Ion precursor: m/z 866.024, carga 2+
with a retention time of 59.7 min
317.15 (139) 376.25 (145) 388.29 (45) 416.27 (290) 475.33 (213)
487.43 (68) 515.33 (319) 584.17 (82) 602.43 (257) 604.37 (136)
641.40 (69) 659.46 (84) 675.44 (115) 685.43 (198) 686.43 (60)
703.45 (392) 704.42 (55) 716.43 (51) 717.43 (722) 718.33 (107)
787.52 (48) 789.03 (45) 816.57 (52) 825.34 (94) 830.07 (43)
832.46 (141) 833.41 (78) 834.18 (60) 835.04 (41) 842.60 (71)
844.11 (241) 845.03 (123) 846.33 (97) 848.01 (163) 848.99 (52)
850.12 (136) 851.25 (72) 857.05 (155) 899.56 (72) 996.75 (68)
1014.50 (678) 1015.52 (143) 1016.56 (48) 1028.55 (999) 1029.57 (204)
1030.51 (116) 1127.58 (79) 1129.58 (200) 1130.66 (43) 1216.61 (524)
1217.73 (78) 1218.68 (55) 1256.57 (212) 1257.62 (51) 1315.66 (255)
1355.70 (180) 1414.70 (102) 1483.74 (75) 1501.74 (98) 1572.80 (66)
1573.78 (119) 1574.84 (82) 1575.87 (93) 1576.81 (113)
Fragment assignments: 1028.55 = y7, 717.43 = y4, 1014.50 = b8, 1216.61 = y9, 703.45 = b5, 515.33 = b3, 416.27 = b2, 602.43 = b4, 1315.66 = y10, 475.33 = y2, 1256.57 = b10, 1029.57 = y7 13C, 1129.58 = y8, 685.43 = b5-18, 1355.70 = b11, 857.05 = precursor-18(2+), 376.25 = y1, 1015.52 = b8 13C, 832.46 = y5, 317.15 = b1, 604.37 = y3, 675.44 = a5, 718.33 = y4 13C, 1414.70 = y11, 584.17 = b4-18, 1127.58 = b9, 1217.73 = y9 13C, 833.41 = y5 13C, 899.56 = b7, 487.43 = a3, 686.43 = b5-18 13C, 704.42 = b5 13C, 1257.62 = b10 13C, 388.29 = a2, 1130.66 = y8 13C
Candidate: [+229.1629]-SVVSTPVDLEVK[+229.1629]
Match confidence: confident, 99%
PTMs: a TMT 6/10/11-plex tag on the N-terminus and a TMT 6/10/11-plex tag on K12
Intensity explained: 75%
Bond coverage: 10 of 11
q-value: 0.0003
Protein: Sterol regulatory element-binding protein cleavage-activating protein (Scap, Q6GQT6)
Residues: 367-378
Species: Mus musculus
Observed mass: 1730.033 Da
Stretches of unproven order: P6-V7

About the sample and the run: Organism(s): Mus musculus. Proteolytic enzyme: trypsin. The instrument in this experiment was LTQ Orbitrap Velos; ions were fragmented by CID. MS2 resolution: low (0.5 m/z tolerance).